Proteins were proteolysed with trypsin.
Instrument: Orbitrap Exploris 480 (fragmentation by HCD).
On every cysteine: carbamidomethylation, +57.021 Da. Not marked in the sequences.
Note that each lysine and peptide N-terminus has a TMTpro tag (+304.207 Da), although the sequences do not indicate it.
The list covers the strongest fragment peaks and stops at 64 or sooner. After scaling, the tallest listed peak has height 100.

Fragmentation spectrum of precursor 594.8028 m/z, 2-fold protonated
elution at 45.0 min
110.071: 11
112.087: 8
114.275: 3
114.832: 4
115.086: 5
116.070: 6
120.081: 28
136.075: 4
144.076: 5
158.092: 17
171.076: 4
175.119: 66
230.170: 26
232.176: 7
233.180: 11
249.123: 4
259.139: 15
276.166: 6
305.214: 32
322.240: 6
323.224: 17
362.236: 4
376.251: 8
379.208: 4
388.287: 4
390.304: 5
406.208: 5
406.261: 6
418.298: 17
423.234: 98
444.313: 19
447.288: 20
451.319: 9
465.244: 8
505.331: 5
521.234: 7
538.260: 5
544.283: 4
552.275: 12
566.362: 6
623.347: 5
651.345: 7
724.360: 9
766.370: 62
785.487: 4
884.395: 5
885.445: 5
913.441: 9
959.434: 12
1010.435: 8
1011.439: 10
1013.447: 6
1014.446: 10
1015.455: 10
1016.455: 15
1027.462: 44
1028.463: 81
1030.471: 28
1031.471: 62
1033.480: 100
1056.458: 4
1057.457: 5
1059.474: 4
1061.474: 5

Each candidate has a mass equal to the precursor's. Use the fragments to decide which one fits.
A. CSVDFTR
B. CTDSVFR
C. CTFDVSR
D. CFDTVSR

A, that is, CSVDFTR. Ion matches (b and y): 10 for A, 3 for B, 3 for C and 3 for D.

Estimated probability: 99%
Identified fragments: immonium R-NH3 at 112.087; immonium F at 120.081; y1-NH3 at 158.092; y1 at 175.119; y2-NH3 at 259.139; y2 at 276.166; cleaved tag at 305.214; y3-NH3 at 406.208; y3 at 423.234; b1 at 465.244; y4-NH3 at 521.234; y4 at 538.260; b2 at 552.275; a3 at 623.347; b3 at 651.345; y6 at 724.360; b4 at 766.370; a5 at 885.445; b5 at 913.441